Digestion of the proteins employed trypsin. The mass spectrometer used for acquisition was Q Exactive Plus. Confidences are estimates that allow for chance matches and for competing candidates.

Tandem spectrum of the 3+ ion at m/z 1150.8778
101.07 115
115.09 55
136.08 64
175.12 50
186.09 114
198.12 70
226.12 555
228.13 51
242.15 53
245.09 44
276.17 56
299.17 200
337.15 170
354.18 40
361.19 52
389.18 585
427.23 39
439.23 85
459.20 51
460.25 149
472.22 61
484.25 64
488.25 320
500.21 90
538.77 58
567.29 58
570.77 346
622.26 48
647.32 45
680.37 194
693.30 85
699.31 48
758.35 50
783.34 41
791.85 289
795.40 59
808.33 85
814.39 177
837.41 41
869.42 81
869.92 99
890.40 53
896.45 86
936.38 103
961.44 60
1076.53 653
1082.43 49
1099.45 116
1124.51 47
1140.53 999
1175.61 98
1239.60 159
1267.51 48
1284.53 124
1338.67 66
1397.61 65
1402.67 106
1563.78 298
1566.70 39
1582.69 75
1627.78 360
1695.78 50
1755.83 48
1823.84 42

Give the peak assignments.
ion	m/z
y1	175.12
y2	276.17
y3	439.23
y4	567.29
y5	680.37
y6	795.40
y7	896.45
y9	1140.53
y9++	570.77
y10	1239.60
y11	1402.67
y13	1627.78
y13++	814.39
y14	1755.83
b3	299.17
b4	459.20
b5	622.26
b6	693.30
b7	808.33
b8	936.38
b9	1099.45
b11	1284.53
b12	1397.61
b14	1582.69
b15	1695.78
b16	1823.84
y9-CH4SO	1076.53
y9-CH4SO++	538.77
y10-CH4SO	1175.61
y11-CH4SO	1338.67
y13-CH4SO	1563.78
y14-H2O++	869.42
b9-NH3	1082.43
b11-NH3	1267.51
int GQ	186.09
int QP-CO	198.12
int QP	226.12
int LN	228.13
int QL	242.15
int PM[Oxidation]	245.09
int QPQ	354.18
int PQY	389.18
int QLNA	427.23
int PQYV	488.25
Imm-Q	101.07
Imm-Y	136.08
y14-H2O++ isotope	869.92

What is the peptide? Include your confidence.
LGQC[Carbamidomethyl]YADQYGQLNAIQPQYVPM[Oxidation]TDLQYTR
Estimated confidence: 0.99

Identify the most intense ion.
m/z 1140.53 is assigned as y9, that is, the last 9 residues (PMTDLQYTR), charge 1+.